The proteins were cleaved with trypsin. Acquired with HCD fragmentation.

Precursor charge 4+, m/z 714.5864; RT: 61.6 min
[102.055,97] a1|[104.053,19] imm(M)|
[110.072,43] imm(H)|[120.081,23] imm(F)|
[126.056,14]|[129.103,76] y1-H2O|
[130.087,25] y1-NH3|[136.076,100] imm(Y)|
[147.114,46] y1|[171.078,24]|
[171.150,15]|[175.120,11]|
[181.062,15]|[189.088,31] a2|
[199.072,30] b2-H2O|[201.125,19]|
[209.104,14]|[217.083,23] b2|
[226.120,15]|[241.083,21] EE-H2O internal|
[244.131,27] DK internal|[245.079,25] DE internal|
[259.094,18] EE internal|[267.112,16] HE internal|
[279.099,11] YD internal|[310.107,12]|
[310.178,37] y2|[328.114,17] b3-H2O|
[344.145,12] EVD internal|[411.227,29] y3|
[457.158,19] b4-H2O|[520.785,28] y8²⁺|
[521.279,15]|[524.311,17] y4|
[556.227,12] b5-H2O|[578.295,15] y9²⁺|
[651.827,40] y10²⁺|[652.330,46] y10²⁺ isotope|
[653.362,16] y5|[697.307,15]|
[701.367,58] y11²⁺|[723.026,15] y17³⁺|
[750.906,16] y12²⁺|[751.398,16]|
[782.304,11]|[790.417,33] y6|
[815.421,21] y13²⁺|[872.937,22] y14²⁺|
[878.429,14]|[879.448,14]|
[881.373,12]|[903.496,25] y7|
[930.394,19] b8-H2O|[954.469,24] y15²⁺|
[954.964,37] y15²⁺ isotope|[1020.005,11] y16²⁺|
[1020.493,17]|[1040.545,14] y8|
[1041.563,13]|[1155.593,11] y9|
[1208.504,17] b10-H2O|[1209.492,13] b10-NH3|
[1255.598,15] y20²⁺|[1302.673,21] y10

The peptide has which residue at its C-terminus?
K (lysine).

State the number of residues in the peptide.
Residues: 23.

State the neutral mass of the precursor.
The expression (m/z − 1.00728) × 4 evaluates to 2854.316 Da.

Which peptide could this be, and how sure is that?
* ESEEVDKMYDEVVFDHLHEITYK [firm, 99%]

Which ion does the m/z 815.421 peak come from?
m/z 815.421: y13²⁺, the last 13 residues (EVVFDHLHEITYK), charge 2+.

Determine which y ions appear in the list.
y1, y2, y3, y4, y5, y6, y7, y8, y9, y10, y11, y12, y13, y14, y15, y16, y17 and y20.